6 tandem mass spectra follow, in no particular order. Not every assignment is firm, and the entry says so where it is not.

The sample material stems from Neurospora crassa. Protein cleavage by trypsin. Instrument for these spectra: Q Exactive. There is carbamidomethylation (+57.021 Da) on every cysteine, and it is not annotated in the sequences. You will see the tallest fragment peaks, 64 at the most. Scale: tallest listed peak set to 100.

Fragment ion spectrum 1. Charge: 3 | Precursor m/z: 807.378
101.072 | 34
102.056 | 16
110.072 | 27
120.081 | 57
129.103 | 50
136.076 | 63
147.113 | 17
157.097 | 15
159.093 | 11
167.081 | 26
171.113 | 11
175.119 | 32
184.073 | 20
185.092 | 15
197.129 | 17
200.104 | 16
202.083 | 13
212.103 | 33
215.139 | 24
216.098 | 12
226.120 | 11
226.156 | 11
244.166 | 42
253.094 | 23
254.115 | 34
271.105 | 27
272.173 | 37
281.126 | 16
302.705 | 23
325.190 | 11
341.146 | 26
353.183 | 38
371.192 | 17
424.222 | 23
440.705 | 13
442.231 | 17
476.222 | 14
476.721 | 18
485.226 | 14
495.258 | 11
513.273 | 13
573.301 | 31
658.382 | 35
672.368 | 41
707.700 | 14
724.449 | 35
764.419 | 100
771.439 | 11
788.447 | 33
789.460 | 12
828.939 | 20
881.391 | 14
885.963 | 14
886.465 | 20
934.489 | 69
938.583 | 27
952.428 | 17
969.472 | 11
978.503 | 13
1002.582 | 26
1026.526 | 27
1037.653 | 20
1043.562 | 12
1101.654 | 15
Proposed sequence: NSS[Phospho]PSPNEPDVFEAVALSARPR
Estimated probability: 80%
Next best: NSSPS[Phospho]PNEPDVFEAVALSARPR [5%]; none of these [15%]
The fragments leave the site open.
From protein: Vezatin (NCU09240, V5IQR6)
Fragment matches for the leading candidate:
101.072 | 34 = ?
102.056 | 16 = Imm-E
110.072 | 27 = ?
120.081 | 57 = Imm-F
129.103 | 50 = ?
136.076 | 63 = ?
147.113 | 17 = ?
157.097 | 15 = ?
159.093 | 11 = ?
167.081 | 26 = ?
171.113 | 11 = ?
175.119 | 32 = y1
184.073 | 20 = b2-H2O
185.092 | 15 = ?
197.129 | 17 = ?
200.104 | 16 = ?
202.083 | 13 = b2
212.103 | 33 = ?
215.139 | 24 = ?
216.098 | 12 = ?
226.120 | 11 = ?
226.156 | 11 = ?
244.166 | 42 = ?
253.094 | 23 = ?
254.115 | 34 = ?
271.105 | 27 = b3-H3PO4
272.173 | 37 = y2
281.126 | 16 = ?
302.705 | 23 = ?
325.190 | 11 = ?
341.146 | 26 = PNE internal
353.183 | 38 = ?
371.192 | 17 = EAVA internal
424.222 | 23 = ?
440.705 | 13 = ?
442.231 | 17 = ?
476.222 | 14 = ?
476.721 | 18 = ?
485.226 | 14 = ?
495.258 | 11 = ?
513.273 | 13 = ?
573.301 | 31 = ?
658.382 | 35 = y12 2+
672.368 | 41 = ?
707.700 | 14 = ?
724.449 | 35 = ?
764.419 | 100 = y14 2+
771.439 | 11 = ?
788.447 | 33 = ?
789.460 | 12 = ?
828.939 | 20 = y15 2+
881.391 | 14 = ?
885.963 | 14 = y16 2+
886.465 | 20 = y16 2+ iso1
934.489 | 69 = y17 2+
938.583 | 27 = ?
952.428 | 17 = ?
969.472 | 11 = ?
978.503 | 13 = ?
1002.582 | 26 = ?
1026.526 | 27 = y19 2+
1037.653 | 20 = ?
1043.562 | 12 = ?
1101.654 | 15 = ?

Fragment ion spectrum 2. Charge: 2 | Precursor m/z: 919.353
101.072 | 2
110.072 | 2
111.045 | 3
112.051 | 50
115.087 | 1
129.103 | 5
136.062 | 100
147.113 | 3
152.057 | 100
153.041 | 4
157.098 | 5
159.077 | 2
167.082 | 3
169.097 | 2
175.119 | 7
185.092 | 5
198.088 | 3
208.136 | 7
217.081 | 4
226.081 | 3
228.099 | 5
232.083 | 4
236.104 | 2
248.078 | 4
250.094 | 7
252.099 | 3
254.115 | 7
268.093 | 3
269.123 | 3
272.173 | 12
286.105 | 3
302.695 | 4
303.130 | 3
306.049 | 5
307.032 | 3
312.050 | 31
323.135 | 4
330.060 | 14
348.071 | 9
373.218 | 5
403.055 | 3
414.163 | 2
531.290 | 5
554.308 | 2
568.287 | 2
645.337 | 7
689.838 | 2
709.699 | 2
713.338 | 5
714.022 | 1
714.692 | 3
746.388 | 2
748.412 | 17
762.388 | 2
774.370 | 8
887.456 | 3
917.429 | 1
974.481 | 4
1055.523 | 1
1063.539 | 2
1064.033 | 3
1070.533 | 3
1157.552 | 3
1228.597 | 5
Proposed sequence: SES[Phospho]QAS[Phospho]NSIENGTTPR
Estimated probability: 60%
Next best: SES[Phospho]QASNS[Phospho]IENGTTPR [20%]; S[Phospho]ESQAS[Phospho]NSIENGTTPR [10%]; none of these [10%]
The fragments leave the site open.
From protein: Rho GTPase activator Rga (NCU07688, V5INV2)
Fragment matches for the leading candidate:
101.072 | 2 = Imm-Q
110.072 | 2 = ?
111.045 | 3 = ?
112.051 | 50 = ?
115.087 | 1 = ?
129.103 | 5 = ?
136.062 | 100 = ?
147.113 | 3 = ?
152.057 | 100 = ?
153.041 | 4 = ?
157.098 | 5 = ?
159.077 | 2 = ?
167.082 | 3 = ?
169.097 | 2 = ?
175.119 | 7 = y1
185.092 | 5 = ?
198.088 | 3 = ?
208.136 | 7 = ?
217.081 | 4 = b2
226.081 | 3 = ?
228.099 | 5 = ?
232.083 | 4 = ?
236.104 | 2 = ?
248.078 | 4 = ?
250.094 | 7 = ?
252.099 | 3 = ?
254.115 | 7 = ?
268.093 | 3 = ?
269.123 | 3 = ?
272.173 | 12 = y2
286.105 | 3 = b3-H3PO4
302.695 | 4 = ?
303.130 | 3 = ?
306.049 | 5 = ?
307.032 | 3 = ?
312.050 | 31 = ?
323.135 | 4 = ?
330.060 | 14 = ?
348.071 | 9 = ?
373.218 | 5 = y3
403.055 | 3 = ?
414.163 | 2 = b4-H3PO4
531.290 | 5 = y5
554.308 | 2 = ?
568.287 | 2 = ?
645.337 | 7 = y6
689.838 | 2 = ?
709.699 | 2 = ?
713.338 | 5 = ?
714.022 | 1 = ?
714.692 | 3 = ?
746.388 | 2 = ?
748.412 | 17 = ?
762.388 | 2 = ?
774.370 | 8 = y7
887.456 | 3 = y8
917.429 | 1 = ?
974.481 | 4 = y9
1055.523 | 1 = ?
1063.539 | 2 = ?
1064.033 | 3 = ?
1070.533 | 3 = y10-H2O
1157.552 | 3 = y11-H3PO4
1228.597 | 5 = y12-H3PO4

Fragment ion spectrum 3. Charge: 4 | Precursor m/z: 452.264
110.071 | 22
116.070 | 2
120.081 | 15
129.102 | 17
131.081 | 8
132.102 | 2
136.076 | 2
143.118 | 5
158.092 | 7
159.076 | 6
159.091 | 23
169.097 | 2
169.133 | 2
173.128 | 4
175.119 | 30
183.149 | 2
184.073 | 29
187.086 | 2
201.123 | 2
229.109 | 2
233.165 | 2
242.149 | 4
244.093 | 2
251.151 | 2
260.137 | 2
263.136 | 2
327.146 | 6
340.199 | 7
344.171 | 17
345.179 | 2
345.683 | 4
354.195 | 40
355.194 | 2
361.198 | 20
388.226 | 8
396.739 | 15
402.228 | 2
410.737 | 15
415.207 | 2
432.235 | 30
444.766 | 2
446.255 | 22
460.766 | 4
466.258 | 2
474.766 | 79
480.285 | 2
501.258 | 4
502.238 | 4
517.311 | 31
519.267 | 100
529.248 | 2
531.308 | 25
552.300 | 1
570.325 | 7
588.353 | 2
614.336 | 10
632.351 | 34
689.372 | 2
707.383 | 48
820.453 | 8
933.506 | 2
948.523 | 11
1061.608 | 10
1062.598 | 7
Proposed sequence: KGVGVEHIAGLILSAWR
Estimated probability: 99%
Explained intensity: 76%
From protein: Urease accessory protein ureG (NCU01511, Q1K5K4)
Fragment matches:
110.071 | 22 = Imm-H
116.070 | 2 = ?
120.081 | 15 = ?
129.102 | 17 = ?
131.081 | 8 = SA-CO internal
132.102 | 2 = ?
136.076 | 2 = ?
143.118 | 5 = ?
158.092 | 7 = y1-NH3
159.076 | 6 = SA internal
159.091 | 23 = Imm-W
169.097 | 2 = b2-NH3
169.133 | 2 = ?
173.128 | 4 = LS-CO internal
175.119 | 30 = y1
183.149 | 2 = ?
184.073 | 29 = ?
187.086 | 2 = ?
201.123 | 2 = LS internal
229.109 | 2 = ?
233.165 | 2 = ?
242.149 | 4 = IAG internal
244.093 | 2 = ?
251.151 | 2 = HI internal
260.137 | 2 = y4 2+
263.136 | 2 = ?
327.146 | 6 = ?
340.199 | 7 = ?
344.171 | 17 = y2-NH3
345.179 | 2 = ?
345.683 | 4 = b7-NH3 2+
354.195 | 40 = b7 2+
355.194 | 2 = ?
361.198 | 20 = y2
388.226 | 8 = ?
396.739 | 15 = ?
402.228 | 2 = b8-NH3 2+
410.737 | 15 = b8 2+
415.207 | 2 = y3-NH3
432.235 | 30 = y3
444.766 | 2 = ?
446.255 | 22 = b9 2+
460.766 | 4 = ?
466.258 | 2 = b10-NH3 2+
474.766 | 79 = b10 2+
480.285 | 2 = ?
501.258 | 4 = y4-H2O
502.238 | 4 = y4-NH3
517.311 | 31 = ?
519.267 | 100 = y4
529.248 | 2 = ?
531.308 | 25 = b11 2+
552.300 | 1 = ?
570.325 | 7 = b6
588.353 | 2 = ?
614.336 | 10 = y5-H2O
632.351 | 34 = y5
689.372 | 2 = b7-H2O
707.383 | 48 = b7
820.453 | 8 = ?
933.506 | 2 = ?
948.523 | 11 = b10
1061.608 | 10 = b11
1062.598 | 7 = ?

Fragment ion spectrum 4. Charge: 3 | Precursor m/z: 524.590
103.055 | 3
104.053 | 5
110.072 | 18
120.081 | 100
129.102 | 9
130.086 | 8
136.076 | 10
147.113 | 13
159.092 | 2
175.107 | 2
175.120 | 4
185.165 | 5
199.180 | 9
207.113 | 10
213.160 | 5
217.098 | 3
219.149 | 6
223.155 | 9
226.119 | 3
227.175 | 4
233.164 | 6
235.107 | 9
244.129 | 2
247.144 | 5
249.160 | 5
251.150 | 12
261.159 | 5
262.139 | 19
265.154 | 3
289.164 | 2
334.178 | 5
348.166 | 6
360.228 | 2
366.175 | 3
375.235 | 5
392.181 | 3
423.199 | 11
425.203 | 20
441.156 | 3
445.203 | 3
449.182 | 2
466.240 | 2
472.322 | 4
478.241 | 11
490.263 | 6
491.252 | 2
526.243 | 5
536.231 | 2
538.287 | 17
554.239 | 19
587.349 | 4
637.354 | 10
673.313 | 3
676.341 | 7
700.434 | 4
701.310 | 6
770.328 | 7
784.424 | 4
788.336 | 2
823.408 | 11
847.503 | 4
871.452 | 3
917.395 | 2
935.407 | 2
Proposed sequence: HLDGMFSFVLYDK
Estimated probability: 99%
Explained intensity: 77%
From protein: asparagine synthase (glutamine-hydrolyzing) (NCU04303, Q1K728)
Fragment matches:
103.055 | 3 = ?
104.053 | 5 = Imm-M
110.072 | 18 = Imm-H
120.081 | 100 = Imm-F
129.102 | 9 = y1-H2O
130.086 | 8 = y1-NH3
136.076 | 10 = Imm-Y
147.113 | 13 = y1
159.092 | 2 = ?
175.107 | 2 = ?
175.120 | 4 = ?
185.165 | 5 = VL-CO internal
199.180 | 9 = ?
207.113 | 10 = FS-CO internal
213.160 | 5 = VL internal
217.098 | 3 = FS-H2O internal
219.149 | 6 = FV-CO internal
223.155 | 9 = a2
226.119 | 3 = ?
227.175 | 4 = ?
233.164 | 6 = ?
235.107 | 9 = FS internal
244.129 | 2 = y2-H2O
247.144 | 5 = FV internal
249.160 | 5 = ?
251.150 | 12 = b2
261.159 | 5 = ?
262.139 | 19 = y2
265.154 | 3 = ?
289.164 | 2 = ?
334.178 | 5 = SFV internal
348.166 | 6 = b3-H2O
360.228 | 2 = FVL internal
366.175 | 3 = b3
375.235 | 5 = ?
392.181 | 3 = LYD internal
423.199 | 11 = b4
425.203 | 20 = y3
441.156 | 3 = ?
445.203 | 3 = ?
449.182 | 2 = ?
466.240 | 2 = ?
472.322 | 4 = ?
478.241 | 11 = ?
490.263 | 6 = ?
491.252 | 2 = VLYD internal
526.243 | 5 = a5
536.231 | 2 = b5-H2O
538.287 | 17 = y4
554.239 | 19 = b5
587.349 | 4 = ?
637.354 | 10 = y5
673.313 | 3 = a6
676.341 | 7 = ?
700.434 | 4 = ?
701.310 | 6 = b6
770.328 | 7 = b7-H2O
784.424 | 4 = y6
788.336 | 2 = b7
823.408 | 11 = ?
847.503 | 4 = ?
871.452 | 3 = y7
917.395 | 2 = b8-H2O
935.407 | 2 = b8

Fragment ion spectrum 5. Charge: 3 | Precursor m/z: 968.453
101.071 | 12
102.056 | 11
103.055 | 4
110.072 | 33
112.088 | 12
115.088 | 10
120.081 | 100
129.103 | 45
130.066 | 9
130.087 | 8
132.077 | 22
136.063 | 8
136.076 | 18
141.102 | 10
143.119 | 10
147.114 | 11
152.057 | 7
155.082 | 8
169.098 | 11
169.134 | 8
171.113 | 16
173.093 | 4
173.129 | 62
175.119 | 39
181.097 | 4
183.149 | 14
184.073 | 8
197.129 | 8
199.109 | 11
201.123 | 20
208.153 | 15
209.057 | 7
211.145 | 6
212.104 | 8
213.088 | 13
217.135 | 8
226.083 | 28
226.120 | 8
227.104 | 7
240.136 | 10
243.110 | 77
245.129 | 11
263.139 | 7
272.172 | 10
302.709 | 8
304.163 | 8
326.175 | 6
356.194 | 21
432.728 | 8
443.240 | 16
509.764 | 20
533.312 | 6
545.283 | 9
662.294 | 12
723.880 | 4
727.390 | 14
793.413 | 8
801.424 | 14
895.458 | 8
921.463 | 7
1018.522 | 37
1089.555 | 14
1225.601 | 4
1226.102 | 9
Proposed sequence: NQIPTDGHATPTGS[Phospho]PFIAPGHGHGTVTR
Estimated probability: 45%
Next best: NQIPTDGHAT[Phospho]PTGSPFIAPGHGHGTVTR [25%]; NQIPTDGHATPT[Phospho]GSPFIAPGHGHGTVTR [10%]; NQIPT[Phospho]DGHATPTGSPFIAPGHGHGTVTR [5%]
The fragments leave the site open.
From protein: AMP deaminase (NCU02979, F5HH09)
Fragment matches for the leading candidate:
101.071 | 12 = Imm-Q
102.056 | 11 = ?
103.055 | 4 = ?
110.072 | 33 = Imm-H
112.088 | 12 = Imm-R-NH3
115.088 | 10 = ?
120.081 | 100 = Imm-F
129.103 | 45 = ?
130.066 | 9 = ?
130.087 | 8 = ?
132.077 | 22 = ?
136.063 | 8 = ?
136.076 | 18 = ?
141.102 | 10 = AP-CO internal
143.119 | 10 = ?
147.114 | 11 = ?
152.057 | 7 = ?
155.082 | 8 = PG internal
169.098 | 11 = AP internal
169.134 | 8 = ?
171.113 | 16 = PT-CO internal
173.093 | 4 = AT internal
173.129 | 62 = TV-CO internal
175.119 | 39 = y1
181.097 | 4 = PT-H2O internal
183.149 | 14 = IP-CO internal
184.073 | 8 = ?
197.129 | 8 = ?
199.109 | 11 = PT internal
201.123 | 20 = TV internal
208.153 | 15 = ?
209.057 | 7 = ?
211.145 | 6 = IP internal
212.104 | 8 = ?
213.088 | 13 = ?
217.135 | 8 = PF-CO internal
226.083 | 28 = b2-NH3
226.120 | 8 = APG internal
227.104 | 7 = ?
240.136 | 10 = ?
243.110 | 77 = b2
245.129 | 11 = PF internal
263.139 | 7 = ?
272.172 | 10 = ?
302.709 | 8 = ?
304.163 | 8 = ?
326.175 | 6 = ?
356.194 | 21 = b3
432.728 | 8 = y8 2+
443.240 | 16 = ?
509.764 | 20 = y10 2+
533.312 | 6 = y5
545.283 | 9 = y11 2+
662.294 | 12 = ?
723.880 | 4 = y14 2+
727.390 | 14 = y7
793.413 | 8 = ?
801.424 | 14 = ?
895.458 | 8 = ?
921.463 | 7 = y9
1018.522 | 37 = y10
1089.555 | 14 = y11
1225.601 | 4 = y25-H3PO4 2+
1226.102 | 9 = y25-H3PO4 2+ iso1

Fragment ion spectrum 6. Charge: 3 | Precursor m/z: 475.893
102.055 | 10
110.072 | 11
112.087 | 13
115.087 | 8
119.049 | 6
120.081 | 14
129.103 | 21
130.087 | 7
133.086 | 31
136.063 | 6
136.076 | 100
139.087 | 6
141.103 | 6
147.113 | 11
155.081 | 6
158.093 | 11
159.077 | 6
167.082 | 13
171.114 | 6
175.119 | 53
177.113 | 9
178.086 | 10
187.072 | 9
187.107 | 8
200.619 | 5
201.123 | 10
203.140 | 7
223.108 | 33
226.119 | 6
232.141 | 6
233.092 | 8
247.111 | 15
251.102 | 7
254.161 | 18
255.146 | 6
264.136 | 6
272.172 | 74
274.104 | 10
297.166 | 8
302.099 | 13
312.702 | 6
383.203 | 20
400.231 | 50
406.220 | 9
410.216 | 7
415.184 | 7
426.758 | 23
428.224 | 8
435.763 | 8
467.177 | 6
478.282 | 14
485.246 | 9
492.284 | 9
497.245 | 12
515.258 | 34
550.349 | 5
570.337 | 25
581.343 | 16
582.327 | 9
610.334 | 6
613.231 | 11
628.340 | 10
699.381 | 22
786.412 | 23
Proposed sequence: IGEDVSVISSS[Phospho]PR
Estimated probability: 80%
Next best: IGEDVSVISS[Phospho]SPR [15%]; IGEDVSVIS[Phospho]SSPR [5%]
The fragments leave the site open.
From protein: Spindle poison sensitivity protein Scp3 (NCU05007, Q7RWD0)
Fragment matches for the leading candidate:
102.055 | 10 = Imm-E
110.072 | 11 = ?
112.087 | 13 = Imm-R-NH3
115.087 | 8 = ?
119.049 | 6 = ?
120.081 | 14 = ?
129.103 | 21 = ?
130.087 | 7 = ?
133.086 | 31 = ?
136.063 | 6 = ?
136.076 | 100 = ?
139.087 | 6 = ?
141.103 | 6 = ?
147.113 | 11 = ?
155.081 | 6 = ?
158.093 | 11 = y1-NH3
159.077 | 6 = ?
167.082 | 13 = ?
171.114 | 6 = b2
175.119 | 53 = y1
177.113 | 9 = ?
178.086 | 10 = ?
187.072 | 9 = ?
187.107 | 8 = ?
200.619 | 5 = ?
201.123 | 10 = ?
203.140 | 7 = ?
223.108 | 33 = ?
226.119 | 6 = ?
232.141 | 6 = ?
233.092 | 8 = ?
247.111 | 15 = ?
251.102 | 7 = ?
254.161 | 18 = y2-H2O
255.146 | 6 = y2-NH3
264.136 | 6 = ?
272.172 | 74 = y2
274.104 | 10 = ?
297.166 | 8 = ?
302.099 | 13 = GED internal
312.702 | 6 = ?
383.203 | 20 = ?
400.231 | 50 = ?
406.220 | 9 = ?
410.216 | 7 = ?
415.184 | 7 = b4
426.758 | 23 = ?
428.224 | 8 = y4-H3PO4
435.763 | 8 = ?
467.177 | 6 = ?
478.282 | 14 = ?
485.246 | 9 = ?
492.284 | 9 = ?
497.245 | 12 = y9-H2O 2+
515.258 | 34 = y5-H3PO4
550.349 | 5 = ?
570.337 | 25 = ?
581.343 | 16 = ?
582.327 | 9 = ?
610.334 | 6 = ?
613.231 | 11 = y5
628.340 | 10 = y6-H3PO4
699.381 | 22 = ?
786.412 | 23 = ?